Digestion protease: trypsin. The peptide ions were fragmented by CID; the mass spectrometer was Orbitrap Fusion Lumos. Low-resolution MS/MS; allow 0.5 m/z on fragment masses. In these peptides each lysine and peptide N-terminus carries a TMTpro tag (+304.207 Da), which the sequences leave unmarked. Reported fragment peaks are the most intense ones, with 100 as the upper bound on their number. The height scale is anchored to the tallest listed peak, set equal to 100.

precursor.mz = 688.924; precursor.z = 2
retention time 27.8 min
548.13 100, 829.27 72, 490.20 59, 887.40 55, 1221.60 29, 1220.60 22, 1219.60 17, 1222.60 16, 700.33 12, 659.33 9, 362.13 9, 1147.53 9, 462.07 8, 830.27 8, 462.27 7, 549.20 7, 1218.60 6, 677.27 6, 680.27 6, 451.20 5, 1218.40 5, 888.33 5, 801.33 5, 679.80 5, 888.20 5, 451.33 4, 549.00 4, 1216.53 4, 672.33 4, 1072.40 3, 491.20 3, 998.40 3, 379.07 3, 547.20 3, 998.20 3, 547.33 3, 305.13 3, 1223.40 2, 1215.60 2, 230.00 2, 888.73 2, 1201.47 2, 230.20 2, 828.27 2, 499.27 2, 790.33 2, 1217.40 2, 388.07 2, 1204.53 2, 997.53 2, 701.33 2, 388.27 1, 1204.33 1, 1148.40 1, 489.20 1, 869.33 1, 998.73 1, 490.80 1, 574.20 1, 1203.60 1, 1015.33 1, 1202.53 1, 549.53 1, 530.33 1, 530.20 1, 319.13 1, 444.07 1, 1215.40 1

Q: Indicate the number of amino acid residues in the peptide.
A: Peptide length = 7 residues.

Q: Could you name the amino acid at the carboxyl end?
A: Lysine, i.e. K.

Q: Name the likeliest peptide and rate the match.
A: {"GQPLEPK": "99%"}

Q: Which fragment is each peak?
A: 451.20 y1 | 548.13 y2 | 677.27 y3 | 887.40 y5 | 362.13 b1 | 490.20 b2 | 700.33 b4 | 829.27 b5 | 659.33 y3-H2O | 998.40 y6-NH3 | 462.07 a2 | 672.33 a4 | 801.33 a5 | 679.80 prec-H2O(2+) | 549.00 y2 iso1 | 701.33 b4 iso1 | 830.27 b5 iso1

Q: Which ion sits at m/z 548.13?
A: The ion y2 gives the peak at m/z 548.13; it corresponds to the last 2 residues (PK), charge 1+.

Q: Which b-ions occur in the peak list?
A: b1, b2, b4 and b5.